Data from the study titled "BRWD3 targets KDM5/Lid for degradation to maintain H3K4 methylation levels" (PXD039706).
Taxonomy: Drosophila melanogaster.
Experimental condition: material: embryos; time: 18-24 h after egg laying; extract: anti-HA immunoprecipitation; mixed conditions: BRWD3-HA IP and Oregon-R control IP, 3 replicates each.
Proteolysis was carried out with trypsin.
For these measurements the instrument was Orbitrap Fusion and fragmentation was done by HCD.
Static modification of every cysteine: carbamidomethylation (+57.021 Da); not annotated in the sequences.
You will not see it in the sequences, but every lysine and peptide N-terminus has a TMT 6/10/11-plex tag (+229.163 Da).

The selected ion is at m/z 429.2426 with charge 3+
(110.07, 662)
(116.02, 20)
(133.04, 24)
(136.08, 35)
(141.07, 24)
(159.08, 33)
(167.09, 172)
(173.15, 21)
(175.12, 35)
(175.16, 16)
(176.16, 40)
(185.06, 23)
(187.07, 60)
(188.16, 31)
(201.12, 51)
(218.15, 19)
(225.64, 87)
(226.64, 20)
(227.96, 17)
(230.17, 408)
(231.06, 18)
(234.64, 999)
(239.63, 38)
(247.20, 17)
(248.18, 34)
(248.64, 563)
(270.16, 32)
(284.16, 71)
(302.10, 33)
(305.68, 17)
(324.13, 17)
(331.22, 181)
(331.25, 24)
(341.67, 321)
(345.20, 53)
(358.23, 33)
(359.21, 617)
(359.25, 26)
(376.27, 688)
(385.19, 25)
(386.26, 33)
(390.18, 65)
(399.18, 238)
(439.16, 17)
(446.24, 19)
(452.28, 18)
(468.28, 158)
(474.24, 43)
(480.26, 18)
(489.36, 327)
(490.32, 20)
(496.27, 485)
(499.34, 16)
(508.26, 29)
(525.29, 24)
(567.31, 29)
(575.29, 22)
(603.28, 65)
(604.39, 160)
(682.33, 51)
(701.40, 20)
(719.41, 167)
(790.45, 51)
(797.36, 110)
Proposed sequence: EHADDLK [very high]
Modified residues: only the fixed ones; Formula: C50[13C]8H94N12[15N]2O18; Share of listed intensity explained: 72%; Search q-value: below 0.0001; Protein match: 5'-3' exoribonuclease 1 (pcm, Q9XZU2); Residues: 349-355; Observed mass: 1284.706 Da
Peak labels: 376.27 = y1; 489.36 = y2; 604.39 = y3; 719.41 = y4; 790.45 = y5; 359.21 = b1; 496.27 = b2; 248.64 = b2(2+); 567.31 = b3; 284.16 = b3(2+); 682.33 = b4; 341.67 = b4(2+); 797.36 = b5; 399.18 = b5(2+); 359.25 = y1-NH3; 701.40 = y4-H2O; 239.63 = b2-H2O(2+); 390.18 = b5-H2O(2+); 331.22 = a1; 468.28 = a2; 159.08 = int AD-CO; 187.07 = int AD; 231.06 = int DD; 302.10 = int ADD; 324.13 = int HAD; 439.16 = int HADD; 110.07 = Imm-H; 230.17 = intact tag